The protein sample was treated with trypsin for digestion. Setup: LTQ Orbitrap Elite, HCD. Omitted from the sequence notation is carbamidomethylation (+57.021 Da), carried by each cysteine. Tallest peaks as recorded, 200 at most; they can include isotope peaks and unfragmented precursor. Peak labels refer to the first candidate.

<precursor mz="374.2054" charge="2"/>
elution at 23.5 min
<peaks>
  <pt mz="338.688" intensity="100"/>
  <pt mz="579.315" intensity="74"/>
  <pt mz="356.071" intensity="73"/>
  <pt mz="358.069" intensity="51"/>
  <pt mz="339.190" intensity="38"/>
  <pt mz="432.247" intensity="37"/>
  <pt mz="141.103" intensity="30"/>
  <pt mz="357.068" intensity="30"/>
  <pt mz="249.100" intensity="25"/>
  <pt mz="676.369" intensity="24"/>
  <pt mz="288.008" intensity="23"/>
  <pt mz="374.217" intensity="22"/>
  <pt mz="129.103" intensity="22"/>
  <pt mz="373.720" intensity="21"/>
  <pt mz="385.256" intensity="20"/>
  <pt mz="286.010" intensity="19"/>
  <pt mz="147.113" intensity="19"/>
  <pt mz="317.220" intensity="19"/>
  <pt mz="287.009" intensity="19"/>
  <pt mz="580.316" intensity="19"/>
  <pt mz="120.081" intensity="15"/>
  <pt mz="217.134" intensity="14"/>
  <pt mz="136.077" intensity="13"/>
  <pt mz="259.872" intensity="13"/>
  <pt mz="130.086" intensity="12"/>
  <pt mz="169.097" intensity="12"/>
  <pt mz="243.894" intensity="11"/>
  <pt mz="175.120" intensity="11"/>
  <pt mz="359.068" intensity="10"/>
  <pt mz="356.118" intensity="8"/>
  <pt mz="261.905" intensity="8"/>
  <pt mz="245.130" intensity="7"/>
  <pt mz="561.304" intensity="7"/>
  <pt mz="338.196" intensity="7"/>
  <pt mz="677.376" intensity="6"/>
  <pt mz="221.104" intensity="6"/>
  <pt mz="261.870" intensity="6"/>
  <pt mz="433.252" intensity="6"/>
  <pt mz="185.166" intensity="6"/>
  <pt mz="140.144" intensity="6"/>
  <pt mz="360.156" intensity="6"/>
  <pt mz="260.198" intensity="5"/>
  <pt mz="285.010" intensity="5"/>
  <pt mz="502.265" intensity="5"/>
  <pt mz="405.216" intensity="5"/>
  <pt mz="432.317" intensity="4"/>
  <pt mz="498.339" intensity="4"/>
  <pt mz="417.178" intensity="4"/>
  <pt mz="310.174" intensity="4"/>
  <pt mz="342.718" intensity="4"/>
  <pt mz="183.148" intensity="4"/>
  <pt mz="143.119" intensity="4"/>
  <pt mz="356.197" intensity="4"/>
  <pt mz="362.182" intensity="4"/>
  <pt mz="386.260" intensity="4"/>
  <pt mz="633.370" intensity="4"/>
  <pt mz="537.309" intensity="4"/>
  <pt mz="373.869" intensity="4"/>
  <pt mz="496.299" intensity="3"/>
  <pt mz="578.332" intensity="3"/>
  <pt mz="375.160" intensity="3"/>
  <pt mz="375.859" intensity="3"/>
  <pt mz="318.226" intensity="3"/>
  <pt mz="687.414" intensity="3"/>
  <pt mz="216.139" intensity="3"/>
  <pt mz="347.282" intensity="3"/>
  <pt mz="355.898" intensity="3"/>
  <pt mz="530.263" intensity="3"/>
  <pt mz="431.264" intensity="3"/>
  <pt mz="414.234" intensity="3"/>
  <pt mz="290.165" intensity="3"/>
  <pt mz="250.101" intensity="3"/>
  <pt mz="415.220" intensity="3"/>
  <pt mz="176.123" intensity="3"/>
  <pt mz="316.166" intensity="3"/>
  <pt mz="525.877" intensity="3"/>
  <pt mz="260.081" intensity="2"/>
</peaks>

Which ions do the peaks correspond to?
338.688 (y6(2+)), 579.315 (y5), 339.190 (y6(2+)+i), 432.247 (y4), 141.103 (a2), 676.369 (y6), 129.103 (y1-H2O), 147.113 (y1), 317.220 (y3), 580.316 (y5+i), 120.081 (immonium F), 217.134 (int(PF-CO)), 130.086 (y1-NH3), 169.097 (b2), 245.130 (int(PF)), 677.376 (y6+i), 433.252 (y4+i), 360.156 (int(PFN(deam))), 260.198 (y2), 417.178 (int(PFN(deam)G)), 318.226 (y3+i), 530.263 (int(PFN(deam)GL)), 414.234 (y4-H2O), 290.165 (y5(2+)), 415.220 (y4-NH3), 316.166 (b3)

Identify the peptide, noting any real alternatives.
APFN(deam)GLK
ID confidence: 0.99
Competing matches: none close